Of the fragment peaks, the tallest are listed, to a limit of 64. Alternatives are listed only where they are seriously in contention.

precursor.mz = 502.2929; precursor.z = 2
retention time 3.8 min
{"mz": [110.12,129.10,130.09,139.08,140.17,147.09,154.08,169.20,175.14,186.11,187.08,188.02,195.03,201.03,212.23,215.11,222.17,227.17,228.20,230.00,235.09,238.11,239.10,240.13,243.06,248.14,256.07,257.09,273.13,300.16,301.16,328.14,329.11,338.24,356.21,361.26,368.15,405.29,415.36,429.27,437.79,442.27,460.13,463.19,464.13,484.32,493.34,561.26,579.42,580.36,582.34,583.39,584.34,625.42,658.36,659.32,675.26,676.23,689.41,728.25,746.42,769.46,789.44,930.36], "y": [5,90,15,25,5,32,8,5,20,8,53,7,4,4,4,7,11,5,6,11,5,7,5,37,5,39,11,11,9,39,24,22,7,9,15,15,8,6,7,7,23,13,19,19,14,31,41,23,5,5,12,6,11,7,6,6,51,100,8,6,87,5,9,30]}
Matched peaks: 147.09 [y1 +K], 248.14 [y2 +T], 361.26 [y3 +L], 561.26 [y5 +SL], 689.41 [y6 +Q], 746.42 [y7 +G], 437.79 [y8^2 +K], 222.17 [b4^2], 129.10 [y1-H2O], 240.13 [b2-H2O], 625.42 [b6-H2O], 230.00 [a2 or y2-H2O], 493.34 [parent-H2O^2]
Proposed sequence: EKGQSLLTK
Conf.: 0.99
PTMs: none
Elemental formula: C43H78N12O15
Calculated mass: 1002.5710 Da
Mass error: +0.3 ppm
Matched intensity: 37%
Measured neutral mass: 1002.571 Da

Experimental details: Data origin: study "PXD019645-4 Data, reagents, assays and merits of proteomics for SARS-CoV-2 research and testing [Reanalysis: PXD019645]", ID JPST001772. The digestion used trypsin. MS used: Orbitrap Fusion Lumos. MS2 resolution: low (0.5 m/z tolerance).